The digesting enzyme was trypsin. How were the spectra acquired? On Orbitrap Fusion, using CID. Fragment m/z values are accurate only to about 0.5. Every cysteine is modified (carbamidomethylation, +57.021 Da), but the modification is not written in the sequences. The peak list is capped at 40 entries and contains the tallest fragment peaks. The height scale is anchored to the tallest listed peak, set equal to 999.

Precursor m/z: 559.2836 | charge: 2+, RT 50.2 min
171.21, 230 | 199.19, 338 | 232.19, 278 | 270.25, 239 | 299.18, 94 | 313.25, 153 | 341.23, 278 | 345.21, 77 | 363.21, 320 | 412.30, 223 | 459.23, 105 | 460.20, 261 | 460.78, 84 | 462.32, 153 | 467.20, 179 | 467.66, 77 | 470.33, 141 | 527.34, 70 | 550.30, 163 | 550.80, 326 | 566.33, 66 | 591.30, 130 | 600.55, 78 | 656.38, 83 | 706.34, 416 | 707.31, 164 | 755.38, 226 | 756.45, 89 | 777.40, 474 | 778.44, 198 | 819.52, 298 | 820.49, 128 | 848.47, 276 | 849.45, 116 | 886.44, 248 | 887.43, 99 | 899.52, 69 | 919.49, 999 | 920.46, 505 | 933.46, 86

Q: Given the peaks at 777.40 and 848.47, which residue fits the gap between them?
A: With a residue mass of 71.04, alanine (A) matches the gap of 71.07.

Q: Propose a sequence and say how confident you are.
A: {"VVAAADEVMGR": "99%"}

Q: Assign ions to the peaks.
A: 171.21 (a2), 199.19 (b2), 232.19 (y2), 270.25 (b3), 313.25 (a4), 341.23 (b4), 345.21 (y3-H2O), 363.21 (y3), 412.30 (b5), 460.20 (y9++), 462.32 (y4), 527.34 (b6), 550.30 (precursor-H2O++), 591.30 (y5), 656.38 (b7), 706.34 (y6), 707.31 (y6 isotope), 755.38 (b8), 756.45 (b8 isotope), 777.40 (y7), 778.44 (y7 isotope), 848.47 (y8), 849.45 (y8 isotope), 886.44 (b9), 887.43 (b9 isotope), 919.49 (y9), 920.46 (y9 isotope)